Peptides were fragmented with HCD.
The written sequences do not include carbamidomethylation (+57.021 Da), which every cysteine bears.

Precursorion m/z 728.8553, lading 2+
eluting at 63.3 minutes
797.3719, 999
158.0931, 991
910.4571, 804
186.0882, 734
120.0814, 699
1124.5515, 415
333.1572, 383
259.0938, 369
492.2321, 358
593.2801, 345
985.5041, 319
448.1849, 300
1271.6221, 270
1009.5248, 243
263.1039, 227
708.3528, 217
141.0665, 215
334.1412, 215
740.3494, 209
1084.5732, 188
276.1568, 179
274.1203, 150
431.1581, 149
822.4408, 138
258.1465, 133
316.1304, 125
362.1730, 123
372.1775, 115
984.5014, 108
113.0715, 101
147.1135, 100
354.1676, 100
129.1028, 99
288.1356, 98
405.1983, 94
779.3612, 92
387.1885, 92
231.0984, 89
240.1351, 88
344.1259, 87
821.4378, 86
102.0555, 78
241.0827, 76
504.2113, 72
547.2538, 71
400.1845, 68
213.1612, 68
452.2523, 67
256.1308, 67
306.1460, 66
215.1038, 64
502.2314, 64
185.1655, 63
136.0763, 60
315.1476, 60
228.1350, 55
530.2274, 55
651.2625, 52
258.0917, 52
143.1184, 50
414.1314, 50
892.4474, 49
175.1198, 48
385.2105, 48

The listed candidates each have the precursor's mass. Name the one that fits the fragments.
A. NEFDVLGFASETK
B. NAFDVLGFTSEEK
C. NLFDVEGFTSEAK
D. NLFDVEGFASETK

NAFDVLGFTSEEK, candidate B. How many b and y ions match? 1 for A, 15 for B, 2 for C and 2 for D.

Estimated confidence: secure
What each peak is:
102.06	immonium E
120.08	immonium F
129.10	y1-H2O
147.11	y1
158.09	a2
185.17	internal VL-CO
186.09	b2
213.16	internal VL
215.10	internal DV
231.10	internal EE-CO
241.08	internal EE-H2O
258.15	y2-H2O
259.09	internal EE
263.10	internal FD
276.16	y2
288.14	internal GFT-H2O
306.15	internal GFT
315.15	b3-H2O
316.13	b3-NH3
333.16	b3
334.14	internal AFD
362.17	internal FDV
385.21	internal DVLG
387.19	y3-H2O
405.20	y3
431.16	b4-NH3
448.18	b4
492.23	y4
530.23	b5-NH3
547.25	b5
593.28	y5
740.35	y6
779.36	y7-H2O
797.37	y7
892.45	y8-H2O
910.46	y8
1009.52	y9
1124.55	y10
1271.62	y11